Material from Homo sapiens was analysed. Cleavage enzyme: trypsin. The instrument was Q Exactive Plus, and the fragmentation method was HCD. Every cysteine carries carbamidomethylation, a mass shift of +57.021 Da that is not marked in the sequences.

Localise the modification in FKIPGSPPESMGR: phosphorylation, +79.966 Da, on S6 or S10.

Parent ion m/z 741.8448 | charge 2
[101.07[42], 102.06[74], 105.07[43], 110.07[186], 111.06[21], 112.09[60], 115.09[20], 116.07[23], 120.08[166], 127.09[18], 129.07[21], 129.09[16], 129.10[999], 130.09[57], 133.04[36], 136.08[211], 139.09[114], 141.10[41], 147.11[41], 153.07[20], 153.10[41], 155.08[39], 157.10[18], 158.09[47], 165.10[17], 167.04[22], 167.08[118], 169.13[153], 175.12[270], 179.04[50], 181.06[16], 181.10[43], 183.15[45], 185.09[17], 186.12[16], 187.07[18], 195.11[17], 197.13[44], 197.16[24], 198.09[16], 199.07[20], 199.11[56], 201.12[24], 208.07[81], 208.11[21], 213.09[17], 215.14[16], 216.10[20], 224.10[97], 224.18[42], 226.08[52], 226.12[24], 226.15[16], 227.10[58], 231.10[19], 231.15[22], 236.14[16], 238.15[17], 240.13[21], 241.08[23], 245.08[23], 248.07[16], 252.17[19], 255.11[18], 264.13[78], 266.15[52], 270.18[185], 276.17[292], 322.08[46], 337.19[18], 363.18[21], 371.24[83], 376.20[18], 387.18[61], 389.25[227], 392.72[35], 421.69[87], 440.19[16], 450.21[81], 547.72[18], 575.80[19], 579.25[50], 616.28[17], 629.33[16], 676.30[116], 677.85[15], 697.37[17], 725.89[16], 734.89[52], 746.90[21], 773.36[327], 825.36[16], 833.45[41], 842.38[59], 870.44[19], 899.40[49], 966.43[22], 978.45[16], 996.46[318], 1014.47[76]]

Localized to S6: FKIPGS(ph)PPESMGR. It is S6, and not S10, that fits y7 2+ at 387.18, y6 at 676.30 and y7 at 773.36.

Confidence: 99%
Fragment assignments: imm(E) = 102.06 | imm(R-NH3) = 112.09 | imm(F) = 120.08 | y1-NH3 = 158.09 | y1 = 175.12 | b2 = 276.17 | int(PGS(ph)) = 322.08 | y3 = 363.18 | b3-H2O = 371.24 | y7 2+ = 387.18 | b3 = 389.25 | y8-H3PO4 2+ = 421.69 | y4 = 450.21 | y10 2+ = 547.72 | y5 = 579.25 | y6 = 676.30 | y7 = 773.36 | y8-H3PO4 = 842.38 | y9-H3PO4 = 899.40 | y10-H3PO4 = 996.46